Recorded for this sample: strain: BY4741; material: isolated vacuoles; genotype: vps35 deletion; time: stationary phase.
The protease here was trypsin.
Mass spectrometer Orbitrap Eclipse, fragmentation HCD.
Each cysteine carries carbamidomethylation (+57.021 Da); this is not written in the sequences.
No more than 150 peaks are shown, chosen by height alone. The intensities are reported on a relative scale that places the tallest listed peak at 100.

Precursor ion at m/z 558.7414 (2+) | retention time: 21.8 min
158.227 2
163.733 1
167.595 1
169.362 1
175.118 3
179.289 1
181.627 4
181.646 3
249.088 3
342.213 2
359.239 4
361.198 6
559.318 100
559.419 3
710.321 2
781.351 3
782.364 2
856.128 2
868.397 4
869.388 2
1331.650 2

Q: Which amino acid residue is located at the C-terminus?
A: R, that is, arginine.

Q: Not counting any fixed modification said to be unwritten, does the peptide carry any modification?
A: Yes. To report: oxidation on M1.

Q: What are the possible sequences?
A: M(ox)TSAAYDWR
Certainty: very high

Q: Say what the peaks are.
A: 175.118 [y1]; 249.088 [b2]; 361.198 [y2]; 710.321 [y5]; 781.351 [y6]; 868.397 [y7]

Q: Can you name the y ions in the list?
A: y1, y2, y5, y6 and y7.